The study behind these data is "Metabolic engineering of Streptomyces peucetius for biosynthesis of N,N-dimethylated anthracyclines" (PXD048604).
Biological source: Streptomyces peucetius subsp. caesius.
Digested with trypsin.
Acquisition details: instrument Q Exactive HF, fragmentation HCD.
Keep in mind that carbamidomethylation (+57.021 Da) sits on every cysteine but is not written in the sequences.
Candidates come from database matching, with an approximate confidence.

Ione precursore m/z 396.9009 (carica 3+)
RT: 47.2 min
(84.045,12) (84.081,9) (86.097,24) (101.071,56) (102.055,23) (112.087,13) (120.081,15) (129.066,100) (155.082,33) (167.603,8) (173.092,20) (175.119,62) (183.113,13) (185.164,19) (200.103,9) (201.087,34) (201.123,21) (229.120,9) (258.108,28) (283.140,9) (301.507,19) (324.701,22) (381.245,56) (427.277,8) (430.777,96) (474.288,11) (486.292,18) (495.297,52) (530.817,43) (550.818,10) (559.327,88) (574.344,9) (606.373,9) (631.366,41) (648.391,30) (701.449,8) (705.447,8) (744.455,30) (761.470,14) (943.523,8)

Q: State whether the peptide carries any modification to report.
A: No, nothing to report.

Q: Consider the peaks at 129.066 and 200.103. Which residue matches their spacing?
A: A gap of 71.037 fits alanine (A), residue mass 71.037.

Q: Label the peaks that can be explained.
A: 84.045 is imm. E-H2O, 86.097 is imm. L/I, 101.071 is a2, 102.055 is imm. E, 112.087 is imm. R-NH3, 120.081 is imm. F, 129.066 is b2, 173.092 is internal AE-CO, 175.119 is y1, 200.103 is b3, 201.087 is internal AE, 201.123 is internal EV-CO, 229.120 is internal EV, 258.108 is internal GAE, 324.701 is y5(2+), 381.245 is y6(2+), 427.277 is y3-NH3, 430.777 is y7(2+), 486.292 is y8-H2O(2+), 495.297 is y8(2+), 530.817 is y9(2+), 550.818 is y10-NH3(2+), 559.327 is y10(2+), 574.344 is y4-NH3, 631.366 is y5-NH3, 648.391 is y5, 744.455 is y6-NH3

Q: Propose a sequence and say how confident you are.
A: AGAEVLGFLRR (confidence 99%)

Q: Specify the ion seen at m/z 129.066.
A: m/z 129.066 = b2; the first 2 residues (AG), charge 1+.

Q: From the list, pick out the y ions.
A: y1, y5, y6, y7, y8, y9 and y10.

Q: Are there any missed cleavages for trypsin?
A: Missed cleavage count: 1; located after R10.